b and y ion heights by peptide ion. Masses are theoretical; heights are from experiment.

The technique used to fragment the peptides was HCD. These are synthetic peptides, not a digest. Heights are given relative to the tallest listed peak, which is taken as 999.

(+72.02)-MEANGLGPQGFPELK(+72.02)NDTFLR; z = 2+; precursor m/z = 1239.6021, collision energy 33
175.119 279 y1
435.271 64 y3
536.319 199 y4
651.346 62 y5
765.389 157 y6
965.505 173 y7
1078.589 107 y8
1304.684 999 y10
1451.753 81 y11
1508.774 164 y12
1733.886 130 y14
1790.907 177 y15

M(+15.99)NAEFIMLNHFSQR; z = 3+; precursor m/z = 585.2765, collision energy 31
175.119 857 y1
262.086 657 b2
303.178 127 y2
333.123 293 b3
337.672 999 y5^2
390.210 986 y3
394.694 379 y6^2
451.236 467 y7^2
516.756 591 y8^2
537.278 707 y4
573.298 708 y9^2
646.832 133 y10^2
674.337 511 y5
711.353 245 y11^2
788.380 727 y6
790.355 78 b13^2
803.893 112 y13^2
853.358 48 b7
901.464 824 y7
1032.504 689 y8
1145.588 183 y9

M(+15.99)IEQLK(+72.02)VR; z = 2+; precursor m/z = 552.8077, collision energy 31
175.119 392 y1
261.127 228 b2
274.187 180 y2
390.169 193 b3
474.303 232 y3
518.228 32 b4
587.388 179 y4
715.446 588 y5
844.489 999 y6
930.496 6 b7
957.573 84 y7

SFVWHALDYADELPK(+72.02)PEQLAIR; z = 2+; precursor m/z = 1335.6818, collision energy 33
175.119 784 y1
235.108 666 b2
288.203 293 y2
334.176 563 b3
359.240 220 y3
520.255 318 b4
600.383 237 y5
657.314 748 b5
728.352 731 b6
826.478 902 y7
956.462 373 b8
1123.647 999 y9
1236.731 288 y10
1365.774 244 y11
1551.838 347 y13

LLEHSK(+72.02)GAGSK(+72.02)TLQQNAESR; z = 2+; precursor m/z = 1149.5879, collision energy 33
175.119 172 y1
262.151 232 y2
391.194 126 y3
462.231 173 y4
493.277 316 b4
576.274 158 y5
580.309 277 b5
704.332 185 y6
832.391 304 y7
837.446 216 b7
908.484 126 b8
971.982 444 y17^2
1046.522 436 y9
1246.639 178 y10
1333.671 179 y11
1390.692 674 y12
1461.729 383 y13
1518.751 999 y14
1718.867 541 y15
1805.899 432 y16

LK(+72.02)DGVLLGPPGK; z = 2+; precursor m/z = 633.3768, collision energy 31
147.113 999 y1
204.134 124 y2
301.187 264 y3
314.207 339 b2
341.218 82 y7^2
398.240 695 y4
455.261 382 y5
486.256 137 b4
531.813 31 b10^2
560.324 86 b11^2
568.345 279 y6
576.835 20 y11^2
585.324 167 b5
681.429 154 y7
698.408 12 b6
837.519 108 y9
868.514 55 b8
952.546 628 y10
1152.662 84 y11

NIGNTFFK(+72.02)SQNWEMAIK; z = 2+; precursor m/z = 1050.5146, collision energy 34
147.113 571 y1
228.134 999 b2
260.197 412 y2
285.156 253 b3
331.234 389 y3
399.199 445 b4
462.274 511 y4
541.269 314 b9^2
591.317 249 y5
777.396 275 y6
891.439 310 y7
1019.498 302 y8
1106.530 885 y9
1306.646 355 y10
1453.714 397 y11

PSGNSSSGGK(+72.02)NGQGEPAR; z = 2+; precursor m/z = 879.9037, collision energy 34
175.119 135 y1
185.092 194 b2
242.114 157 b3
343.209 999 y3
356.156 298 b4
529.273 264 y5
657.331 212 y6
714.353 358 y7
828.396 567 y8
1085.533 230 y10
1142.555 668 y11
1229.587 770 y12
1316.619 426 y13
1403.651 329 y14

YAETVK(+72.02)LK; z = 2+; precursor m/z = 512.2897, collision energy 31
147.113 999 y1
235.108 789 b2
260.197 140 y2
330.718 21 y5^2
364.150 50 b3
460.313 324 y3
465.198 39 b4
559.381 153 y4
564.266 99 b5
660.429 420 y5
764.383 148 b6
789.472 809 y6
860.509 471 y7

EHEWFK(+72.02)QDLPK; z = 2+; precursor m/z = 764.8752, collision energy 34
147.113 480 y1
244.166 999 y2
267.109 722 b2
357.250 189 y3
396.151 347 b3
800.451 158 y6
947.520 235 y7
1133.599 247 y8
1172.501 207 b8
1262.642 347 y9
1285.585 129 b9

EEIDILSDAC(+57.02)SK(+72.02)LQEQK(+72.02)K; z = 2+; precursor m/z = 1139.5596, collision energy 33
147.113 431 y1
259.092 999 b2
347.229 656 y2
372.177 400 b3
475.287 360 y3
487.203 987 b4
600.288 550 b5
732.389 450 y5
845.473 621 y6
1045.589 421 y7
1132.621 330 y8

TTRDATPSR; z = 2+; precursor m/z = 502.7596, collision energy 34
175.119 914 y1
262.151 317 y2
359.204 999 y3
474.231 105 b4

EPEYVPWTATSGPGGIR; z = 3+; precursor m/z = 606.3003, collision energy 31
175.119 552 y1
227.103 999 b2
250.153 353 y5^2
278.664 30 y6^2
288.203 129 y2
322.180 41 y7^2
345.224 23 y3
372.704 74 y8^2
402.246 88 y4
499.299 544 y5
556.320 675 y6
618.277 350 b5
643.352 497 y7
715.330 44 b6
744.400 525 y8
815.437 413 y9
844.426 41 y16^2
916.485 230 y10
1002.457 70 b8
1073.494 36 b9
1174.542 15 b10
1261.573 9 b11